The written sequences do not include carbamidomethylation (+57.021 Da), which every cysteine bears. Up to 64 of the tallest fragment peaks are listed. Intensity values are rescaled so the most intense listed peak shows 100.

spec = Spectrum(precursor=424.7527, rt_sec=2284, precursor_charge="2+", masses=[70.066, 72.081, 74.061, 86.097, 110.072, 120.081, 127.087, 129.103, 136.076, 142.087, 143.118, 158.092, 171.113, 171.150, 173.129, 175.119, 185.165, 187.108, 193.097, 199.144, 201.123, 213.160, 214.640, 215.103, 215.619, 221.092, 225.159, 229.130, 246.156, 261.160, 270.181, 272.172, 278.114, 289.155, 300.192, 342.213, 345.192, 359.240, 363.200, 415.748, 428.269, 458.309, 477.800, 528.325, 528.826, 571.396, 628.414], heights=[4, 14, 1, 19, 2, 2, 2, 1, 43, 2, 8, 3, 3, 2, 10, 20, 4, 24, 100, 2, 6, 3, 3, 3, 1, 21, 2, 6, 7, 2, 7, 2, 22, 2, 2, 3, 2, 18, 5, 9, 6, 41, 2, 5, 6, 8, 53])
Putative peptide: GYGLVIAR
Posterior probability: 99%
PTMs: none
Formula: C39H65N11O10
Calculated monoisotopic mass: 847.4916 Da
Mass error: -0.9 ppm
Protein: Uncharacterized protein (FRAAL3801, Q0RJ68)
Location: 22-29
Species: Frankia alni
Residues whose order the peaks leave open: G1-Y2
Fragment ions:
193.097,a2
628.414,y6
136.076,Imm-Y
458.309,y4
278.114,b3
221.092,b2
175.119,y1
86.097,Imm-L/I
359.240,y3
72.081,Imm-V
415.748,p-H2O++
143.118,internal GL-CO
571.396,y5
270.181,internal GLV
246.156,y2
229.130,y2-NH3
185.165,internal LV-CO
171.113,internal GL
342.213,y3-NH3
158.092,y1-NH3
213.160,internal LV

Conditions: The sample material stems from Frankia alni ACN14a. The sample: strain: ACN14a. Protease: trypsin. The measurements were made on Q Exactive.